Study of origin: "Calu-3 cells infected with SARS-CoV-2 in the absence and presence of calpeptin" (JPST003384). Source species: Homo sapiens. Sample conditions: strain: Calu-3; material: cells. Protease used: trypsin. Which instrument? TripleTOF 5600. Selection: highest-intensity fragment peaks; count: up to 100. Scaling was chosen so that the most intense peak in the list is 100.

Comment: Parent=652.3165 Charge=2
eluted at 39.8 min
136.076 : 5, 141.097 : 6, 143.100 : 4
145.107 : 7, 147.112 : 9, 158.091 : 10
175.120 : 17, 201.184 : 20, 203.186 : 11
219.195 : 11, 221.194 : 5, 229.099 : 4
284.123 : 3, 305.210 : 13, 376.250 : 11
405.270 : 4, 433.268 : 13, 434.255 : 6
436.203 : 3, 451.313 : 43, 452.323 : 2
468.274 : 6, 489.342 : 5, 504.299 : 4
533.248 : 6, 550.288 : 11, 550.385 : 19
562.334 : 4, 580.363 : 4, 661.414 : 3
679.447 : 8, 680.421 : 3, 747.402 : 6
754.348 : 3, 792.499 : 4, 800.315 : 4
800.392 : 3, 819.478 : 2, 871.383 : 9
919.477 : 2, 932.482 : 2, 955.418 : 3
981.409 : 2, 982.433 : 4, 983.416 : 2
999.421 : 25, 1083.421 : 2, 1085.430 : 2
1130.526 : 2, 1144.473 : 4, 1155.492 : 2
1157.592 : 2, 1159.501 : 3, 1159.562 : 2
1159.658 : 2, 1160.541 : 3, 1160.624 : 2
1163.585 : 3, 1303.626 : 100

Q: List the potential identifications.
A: (+304.21)-QAC(+45.99)TPMFR
Probability: 0.95

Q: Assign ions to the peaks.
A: 158.091 = y(1)-NH3 | 175.120 = y(1) | 305.210 = whole tag | 405.270 = a(1) | 433.268 = b(1) | 436.203 = y(3)-NH3 | 504.299 = b(2) | 533.248 = y(4)-NH3 | 550.288 = y(4) | 754.348 = b(4) | 800.315 = y(6) | 982.433 = b(6) | 1303.626 = p

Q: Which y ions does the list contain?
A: y1, y4 and y6.

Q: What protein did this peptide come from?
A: Serine hydroxymethyltransferase, mitochondrial (SHMT2, P34897), residues 341 to 348.

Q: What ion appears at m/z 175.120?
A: m/z 175.120 represents y(1), namely the last residue (R), charge 1+.

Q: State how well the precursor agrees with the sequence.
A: The m/z should be 652.3168 in theory, so the error is -0.4 ppm.